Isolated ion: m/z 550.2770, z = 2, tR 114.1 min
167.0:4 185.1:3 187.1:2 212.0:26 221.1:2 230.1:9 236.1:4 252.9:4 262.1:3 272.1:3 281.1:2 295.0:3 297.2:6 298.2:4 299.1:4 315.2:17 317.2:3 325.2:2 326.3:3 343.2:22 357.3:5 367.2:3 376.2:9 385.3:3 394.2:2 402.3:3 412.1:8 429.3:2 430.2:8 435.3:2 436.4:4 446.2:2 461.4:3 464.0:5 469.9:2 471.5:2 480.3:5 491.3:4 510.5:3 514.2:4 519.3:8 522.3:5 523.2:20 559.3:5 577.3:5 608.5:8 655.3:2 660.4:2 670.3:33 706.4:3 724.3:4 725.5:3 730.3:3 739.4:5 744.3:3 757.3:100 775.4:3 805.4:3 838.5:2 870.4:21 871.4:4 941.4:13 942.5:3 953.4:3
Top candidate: GTAISFFNDK (0.99)
Mods: none
Elemental formula: C50H74N12O16
Theoretical neutral mass: 1098.5346 Da
Intensity explained: 70%
Precursor neutral mass: 1098.539 Da
Peak identities:
167.0 4 unassigned
185.1 3 unassigned
187.1 2 unassigned
212.0 26 b3-H2O
221.1 2 unassigned
230.1 9 b3
236.1 4 unassigned
252.9 4 unassigned
262.1 3 y2
272.1 3 unassigned
281.1 2 unassigned
295.0 3 unassigned
297.2 6 unassigned
298.2 4 unassigned
299.1 4 unassigned
315.2 17 a4
317.2 3 unassigned
325.2 2 b4-H2O
326.3 3 unassigned
343.2 22 b4
357.3 5 unassigned
367.2 3 unassigned
376.2 9 y3
385.3 3 unassigned
394.2 2 unassigned
402.3 3 unassigned
412.1 8 b5-H2O
429.3 2 unassigned
430.2 8 b5
435.3 2 unassigned
436.4 4 unassigned
446.2 2 unassigned
461.4 3 unassigned
464.0 5 unassigned
469.9 2 unassigned
471.5 2 unassigned
480.3 5 unassigned
491.3 4 unassigned
510.5 3 unassigned
514.2 4 unassigned
519.3 8 unassigned
522.3 5 unassigned
523.2 20 y4
559.3 5 b6-H2O
577.3 5 b6
608.5 8 unassigned
655.3 2 unassigned
660.4 2 unassigned
670.3 33 y5
706.4 3 b7-H2O
724.3 4 b7
725.5 3 unassigned
730.3 3 unassigned
739.4 5 y6-H2O
744.3 3 unassigned
757.3 100 y6
775.4 3 unassigned
805.4 3 unassigned
838.5 2 b8
870.4 21 y7
871.4 4 y7 M+1
941.4 13 y8
942.5 3 y8 M+1
953.4 3 b9

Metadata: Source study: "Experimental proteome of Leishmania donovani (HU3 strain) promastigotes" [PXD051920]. Taxon: Leishmania donovani. Sample conditions: strain: HU3; material: promastigote cells; time: mid-logarithmic growth phase; medium: RPMI with 10% fetal bovine serum and hemin. Protease for the digest: trypsin. The instrument in this experiment was LTQ Orbitrap Velos. Low-resolution MS/MS; allow 0.5 m/z on fragment masses.